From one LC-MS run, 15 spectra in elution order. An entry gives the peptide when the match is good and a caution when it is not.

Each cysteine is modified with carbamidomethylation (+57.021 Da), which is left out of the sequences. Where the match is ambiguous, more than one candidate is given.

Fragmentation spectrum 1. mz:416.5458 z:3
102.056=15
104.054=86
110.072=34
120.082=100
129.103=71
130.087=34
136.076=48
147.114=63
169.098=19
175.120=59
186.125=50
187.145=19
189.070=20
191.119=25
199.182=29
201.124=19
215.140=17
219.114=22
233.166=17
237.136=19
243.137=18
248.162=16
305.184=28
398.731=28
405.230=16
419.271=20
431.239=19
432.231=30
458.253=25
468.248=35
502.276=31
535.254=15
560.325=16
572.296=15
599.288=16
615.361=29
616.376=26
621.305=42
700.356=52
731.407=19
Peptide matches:
1. KNYEIMYGTK as its M+1 isotope [0.99]
Calculated monoisotopic mass: 1245.6064 Da | Bonds covered: 6 of 9 | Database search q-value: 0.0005 | Species: Candida albicans
Peak assignments: immonium E = 102.056 | immonium M = 104.054 | y1-H2O+ = 129.103 | y1-NH3+ = 130.087 | immonium Y = 136.076 | y1+ = 147.114 | y2+ = 248.162 | y3+ = 305.184 | y4+ = 468.248 | b4+ = 535.254 | y5+ = 599.288

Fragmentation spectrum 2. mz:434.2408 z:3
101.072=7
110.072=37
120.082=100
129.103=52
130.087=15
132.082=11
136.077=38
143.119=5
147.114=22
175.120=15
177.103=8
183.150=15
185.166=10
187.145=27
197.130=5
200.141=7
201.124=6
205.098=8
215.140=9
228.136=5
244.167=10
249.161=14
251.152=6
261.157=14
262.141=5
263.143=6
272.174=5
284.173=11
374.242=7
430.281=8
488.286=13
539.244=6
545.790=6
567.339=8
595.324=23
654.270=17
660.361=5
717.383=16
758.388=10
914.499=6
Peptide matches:
1. PLHEAHIELGGK [0.75]
Peak assignments: immonium H = 110.072 | y1-H2O+ = 129.103 | y1-NH3+ = 130.087 | y1+ = 147.114 | a2+ = 183.150 | y3+ = 261.157 | y4+ = 374.242 | y10++ = 545.790

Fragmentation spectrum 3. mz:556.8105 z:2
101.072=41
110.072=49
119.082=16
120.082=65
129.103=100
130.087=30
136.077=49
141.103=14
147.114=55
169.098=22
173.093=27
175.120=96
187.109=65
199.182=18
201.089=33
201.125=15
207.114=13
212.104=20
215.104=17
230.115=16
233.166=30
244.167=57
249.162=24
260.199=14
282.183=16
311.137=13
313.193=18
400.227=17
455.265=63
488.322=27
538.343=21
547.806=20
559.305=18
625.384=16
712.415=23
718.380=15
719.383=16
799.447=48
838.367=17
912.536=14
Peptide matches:
1. DVQQAIPNPK as its M+3 isotope [0.60]
Peak assignments: immonium Q = 101.072 | y1-H2O+ = 129.103 | y1-NH3+ = 130.087 | y1+ = 147.114 | a2+ = 187.109 | b2+ = 215.104 | y2+ = 244.167 | int. AIP = 282.183 | y4+ = 455.265

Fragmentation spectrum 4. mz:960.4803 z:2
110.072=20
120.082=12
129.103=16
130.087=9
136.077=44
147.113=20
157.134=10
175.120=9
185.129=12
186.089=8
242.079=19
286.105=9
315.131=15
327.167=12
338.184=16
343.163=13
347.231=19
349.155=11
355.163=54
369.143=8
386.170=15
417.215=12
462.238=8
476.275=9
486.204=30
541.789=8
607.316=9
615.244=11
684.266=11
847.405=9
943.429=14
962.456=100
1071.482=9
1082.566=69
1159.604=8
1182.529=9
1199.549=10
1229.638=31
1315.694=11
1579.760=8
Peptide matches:
1. ESSVSTVFPPSQQIEQR as its M+1 isotope [0.50]
Peak assignments: immonium F = 120.082 | y1+ = 175.120 | b3-H2O+ = 286.105 | y9++ = 541.789 | y9+ = 1082.566 | y10+ = 1229.638

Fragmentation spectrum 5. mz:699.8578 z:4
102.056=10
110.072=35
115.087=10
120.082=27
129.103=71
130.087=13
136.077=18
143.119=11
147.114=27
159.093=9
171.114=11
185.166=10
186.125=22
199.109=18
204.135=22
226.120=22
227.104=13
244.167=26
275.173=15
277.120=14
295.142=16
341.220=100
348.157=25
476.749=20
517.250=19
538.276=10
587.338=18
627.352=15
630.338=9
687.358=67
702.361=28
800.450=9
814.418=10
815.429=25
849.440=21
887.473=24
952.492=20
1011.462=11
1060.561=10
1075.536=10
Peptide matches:
1. GKPLDLEEDKDWVGTPQSIGINNNR as its M+1 isotope [0.90]
Calculated monoisotopic mass: 2794.3886 Da | Bonds covered: 6 of 24 | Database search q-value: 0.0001 | Species: Candida albicans
Peak assignments: immonium E = 102.056 | immonium W = 159.093 | b2+ = 186.125 | y4+ = 517.250 | y5+ = 630.338 | y6+ = 687.358 | y7+ = 800.450 | y8+ = 887.473

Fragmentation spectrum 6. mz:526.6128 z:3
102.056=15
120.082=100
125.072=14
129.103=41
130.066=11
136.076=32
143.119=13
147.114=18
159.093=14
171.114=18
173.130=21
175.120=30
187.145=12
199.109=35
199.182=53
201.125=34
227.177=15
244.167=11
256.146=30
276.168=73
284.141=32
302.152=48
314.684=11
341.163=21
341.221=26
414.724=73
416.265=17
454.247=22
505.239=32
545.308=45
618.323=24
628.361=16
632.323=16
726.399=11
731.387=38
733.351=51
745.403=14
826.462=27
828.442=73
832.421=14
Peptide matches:
1. KYPWGLVDINDTR as its M+1 isotope [0.99]
Calculated monoisotopic mass: 1575.8045 Da | Bonds covered: 7 of 12 | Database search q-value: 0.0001 | Species: Candida albicans
Peak assignments: immonium Y = 136.076 | immonium W = 159.093 | y1+ = 175.120 | y2+ = 276.168 | int. PWG = 341.163 | int. PWGL = 454.247 | y4+ = 505.239 | y5+ = 618.323 | b5+ = 632.323 | y6+ = 733.351 | b6+ = 745.403 | b7-H2O+ = 826.462 | y7+ = 832.421

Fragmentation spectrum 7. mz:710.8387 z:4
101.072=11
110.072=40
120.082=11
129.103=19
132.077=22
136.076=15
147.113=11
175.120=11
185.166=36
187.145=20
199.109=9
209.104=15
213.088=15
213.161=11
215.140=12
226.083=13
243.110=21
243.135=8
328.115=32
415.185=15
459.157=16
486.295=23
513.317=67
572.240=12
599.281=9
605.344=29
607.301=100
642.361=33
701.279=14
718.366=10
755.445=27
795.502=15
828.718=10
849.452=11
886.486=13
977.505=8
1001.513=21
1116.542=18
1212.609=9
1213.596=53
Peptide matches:
1. NQISEFRDDELEHLNTALDHDAEK as its M+1 isotope [0.60]
Peak assignments: immonium Q = 101.072 | immonium H = 110.072 | immonium F = 120.082 | y1-H2O+ = 129.103 | y1+ = 147.113 | b2-NH3+ = 226.083 | b2+ = 243.110 | y5+ = 599.281 | y21+++ = 828.718

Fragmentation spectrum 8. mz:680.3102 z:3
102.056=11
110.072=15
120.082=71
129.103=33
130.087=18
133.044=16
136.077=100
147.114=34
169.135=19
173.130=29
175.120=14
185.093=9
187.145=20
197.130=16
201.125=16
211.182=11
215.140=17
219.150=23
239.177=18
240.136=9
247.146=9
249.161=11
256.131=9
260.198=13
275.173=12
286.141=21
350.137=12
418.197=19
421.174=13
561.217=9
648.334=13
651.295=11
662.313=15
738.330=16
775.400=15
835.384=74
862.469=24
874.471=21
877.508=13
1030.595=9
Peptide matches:
1. FVSESAFCYLPSSSSN(+0.98)GAK [0.85]
Calculated monoisotopic mass: 2037.8990 Da | Bonds covered: 6 of 18 | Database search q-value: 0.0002 | Species: Candida albicans
Peak assignments: immonium E = 102.056 | immonium F = 120.082 | y1-H2O+ = 129.103 | y1-NH3+ = 130.087 | immonium C(cam) = 133.044 | immonium Y = 136.077 | y1+ = 147.114 | int. PS = 185.093 | y2-NH3+ = 201.125 | a2+ = 219.150 | b2+ = 247.146 | y3+ = 275.173 | y9++ = 418.197 | int. PSSSSN(+0.98) = 561.217 | y7+ = 651.295 | y8+ = 738.330 | y9+ = 835.384

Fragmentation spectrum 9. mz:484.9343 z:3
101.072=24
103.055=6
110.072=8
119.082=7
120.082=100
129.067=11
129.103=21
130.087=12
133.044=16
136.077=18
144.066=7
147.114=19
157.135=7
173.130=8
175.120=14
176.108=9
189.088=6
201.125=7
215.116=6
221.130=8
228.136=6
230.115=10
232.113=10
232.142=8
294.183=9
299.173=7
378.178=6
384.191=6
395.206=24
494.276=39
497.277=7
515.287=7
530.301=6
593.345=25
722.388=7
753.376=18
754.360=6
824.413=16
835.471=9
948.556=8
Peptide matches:
1. LGGSSLLACVVYGR as its M+1 isotope [0.90]
Calculated monoisotopic mass: 1450.7602 Da | Bonds covered: 9 of 13 | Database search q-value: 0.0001 | Species: Candida albicans
Peak assignments: immonium C(cam) = 133.044 | immonium Y = 136.077 | y1+ = 175.120 | y2-NH3+ = 215.116 | b3+ = 228.136 | y2+ = 232.142 | y3-NH3+ = 378.178 | b5-H2O+ = 384.191 | y3+ = 395.206 | y4+ = 494.276 | b6-H2O+ = 497.277 | b6+ = 515.287 | y5+ = 593.345 | y6+ = 753.376 | y7+ = 824.413

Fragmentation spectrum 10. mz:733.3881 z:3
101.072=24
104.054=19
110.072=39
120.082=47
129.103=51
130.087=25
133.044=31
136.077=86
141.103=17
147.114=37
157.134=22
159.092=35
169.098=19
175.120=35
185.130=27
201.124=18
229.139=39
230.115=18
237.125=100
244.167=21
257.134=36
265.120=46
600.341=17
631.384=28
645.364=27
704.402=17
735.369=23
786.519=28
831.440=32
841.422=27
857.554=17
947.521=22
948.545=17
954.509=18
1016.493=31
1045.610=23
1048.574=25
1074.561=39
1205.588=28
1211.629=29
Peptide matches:
1. TQGVSSLYVGCPAFVVGNTLK as its M+1 isotope [0.85]
Calculated monoisotopic mass: 2196.1249 Da | Bonds covered: 4 of 20 | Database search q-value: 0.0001 | Species: Candida albicans
Peak assignments: immonium Q = 101.072 | immonium F = 120.082 | y1-H2O+ = 129.103 | y1-NH3+ = 130.087 | immonium C(cam) = 133.044 | immonium Y = 136.077 | y1+ = 147.114 | b2+ = 230.115 | y6+ = 631.384 | y10+ = 1045.610

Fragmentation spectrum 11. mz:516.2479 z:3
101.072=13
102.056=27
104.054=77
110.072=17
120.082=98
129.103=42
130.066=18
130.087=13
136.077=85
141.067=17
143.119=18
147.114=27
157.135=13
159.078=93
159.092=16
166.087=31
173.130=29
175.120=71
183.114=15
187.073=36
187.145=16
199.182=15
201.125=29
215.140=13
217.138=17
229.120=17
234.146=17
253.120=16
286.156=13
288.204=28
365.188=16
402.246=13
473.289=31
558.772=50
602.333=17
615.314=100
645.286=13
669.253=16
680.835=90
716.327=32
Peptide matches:
1. DAMLSELYEAVQR with a sodium ion in place of a proton (+21.982 Da) (unlocalised) [0.90]
Species: Candida albicans
Peak assignments: immonium Q = 101.072 | immonium E = 102.056 | immonium M = 104.054 | immonium Y = 136.077 | a2+ = 159.078 | int. LS-CO = 173.130 | y1+ = 175.120 | int. LS-H2O = 183.114 | b2+ = 187.073 | int. LS = 201.125 | y2-NH3+ = 286.156 | y3+ = 402.246 | y4+ = 473.289 | y9++ = 558.772 | y5+ = 602.333 | y10++ = 615.314 | b6+ = 669.253 | y11++ = 680.835

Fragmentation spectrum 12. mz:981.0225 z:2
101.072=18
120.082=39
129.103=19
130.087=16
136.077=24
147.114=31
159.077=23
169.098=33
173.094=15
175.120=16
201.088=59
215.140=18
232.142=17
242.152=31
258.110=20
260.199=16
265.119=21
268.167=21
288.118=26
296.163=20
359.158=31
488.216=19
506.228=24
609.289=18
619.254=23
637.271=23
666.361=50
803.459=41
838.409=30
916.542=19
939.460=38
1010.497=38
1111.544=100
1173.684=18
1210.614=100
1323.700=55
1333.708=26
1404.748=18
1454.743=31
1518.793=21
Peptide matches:
1. EALQNACSGLISELDVIK as its M+1 isotope [0.90]
Calculated monoisotopic mass: 1958.9983 Da | Bonds covered: 9 of 17 | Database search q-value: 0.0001 | Species: Candida albicans
Peak assignments: immonium Q = 101.072 | y1-H2O+ = 129.103 | y1-NH3+ = 130.087 | y1+ = 147.114 | a2+ = 173.094 | b2+ = 201.088 | y2+ = 260.199 | b3-H2O+ = 296.163 | y7+ = 803.459 | y8+ = 916.542 | y11+ = 1173.684 | y12+ = 1333.708 | y13+ = 1404.748 | y14+ = 1518.793

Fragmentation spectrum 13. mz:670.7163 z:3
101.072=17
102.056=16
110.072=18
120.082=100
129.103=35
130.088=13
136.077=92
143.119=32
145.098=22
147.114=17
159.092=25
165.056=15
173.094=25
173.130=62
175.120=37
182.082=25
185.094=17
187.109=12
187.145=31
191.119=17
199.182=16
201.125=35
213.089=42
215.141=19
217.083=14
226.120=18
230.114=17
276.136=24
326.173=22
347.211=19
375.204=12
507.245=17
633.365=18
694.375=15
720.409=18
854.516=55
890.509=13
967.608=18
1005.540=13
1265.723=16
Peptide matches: unknown

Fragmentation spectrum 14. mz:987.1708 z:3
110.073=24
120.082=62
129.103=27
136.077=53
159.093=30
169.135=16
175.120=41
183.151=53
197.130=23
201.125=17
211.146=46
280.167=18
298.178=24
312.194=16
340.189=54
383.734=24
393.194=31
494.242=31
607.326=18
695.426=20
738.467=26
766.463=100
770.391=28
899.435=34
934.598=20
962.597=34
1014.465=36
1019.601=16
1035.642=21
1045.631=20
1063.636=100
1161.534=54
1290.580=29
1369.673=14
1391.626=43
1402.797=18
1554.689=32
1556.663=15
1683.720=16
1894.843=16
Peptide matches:
1. RPLSGIAAPVTPLEYTEFDEYLTSMR as its M+3 isotope [0.99]
Calculated monoisotopic mass: 2955.4688 Da | Bonds covered: 16 of 25 | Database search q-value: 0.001 | Species: Candida albicans
Peak assignments: immonium F = 120.082 | immonium Y = 136.077 | int. PV-CO = 169.135 | y1+ = 175.120 | int. PL-CO = 183.151 | int. PV = 197.130 | int. LS = 201.125 | int. PL = 211.146 | int. PLS-H2O = 280.167 | int. PLS = 298.178 | int. TPL = 312.194 | int. PLE = 340.189 | b8++ = 383.734 | y3+ = 393.194 | y4+ = 494.242 | y5+ = 607.326 | b7+ = 695.426 | a8+ = 738.467 | b8+ = 766.463 | y6+ = 770.391 | y7+ = 899.435 | b10+ = 962.597 | y8+ = 1014.465 | a11+ = 1035.642 | b11-H2O+ = 1045.631 | b11+ = 1063.636 | y9+ = 1161.534 | y10+ = 1290.580 | y11+ = 1391.626 | y12+ = 1554.689 | y13+ = 1683.720

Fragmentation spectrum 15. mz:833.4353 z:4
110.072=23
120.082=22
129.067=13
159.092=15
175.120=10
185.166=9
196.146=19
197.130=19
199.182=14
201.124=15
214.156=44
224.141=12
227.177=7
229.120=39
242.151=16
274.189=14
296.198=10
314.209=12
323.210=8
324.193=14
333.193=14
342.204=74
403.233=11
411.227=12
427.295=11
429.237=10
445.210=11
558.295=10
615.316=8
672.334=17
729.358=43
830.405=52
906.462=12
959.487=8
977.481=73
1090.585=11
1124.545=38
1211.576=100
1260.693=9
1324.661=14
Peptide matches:
1. QIVLFDTLIEHN(+0.98)STEETVAVLAHEIGHWK [0.30]
2. QIVLFDTLIEHNSTEETVAVLAHEIGHWK as its M+1 isotope [0.10]
Peak assignments under the best match: immonium H = 110.072 | immonium F = 120.082 | immonium W = 159.092 | a2+ = 214.156 | b2-H2O+ = 224.141 | b2+ = 242.151 | b3-H2O+ = 323.210 | b3-NH3+ = 324.193 | y2+ = 333.193 | y7+ = 906.462 | y8-H2O+ = 959.487 | y9+ = 1090.585 | y11+ = 1260.693

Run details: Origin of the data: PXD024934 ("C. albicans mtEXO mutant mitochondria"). Sample: Candida albicans. Sample details: material: isolated mitochondria; extract: FASP trypsin digest. Proteins were digested with trypsin. The measurements used LTQ Orbitrap Elite as the mass spectrometer and HCD for fragmentation.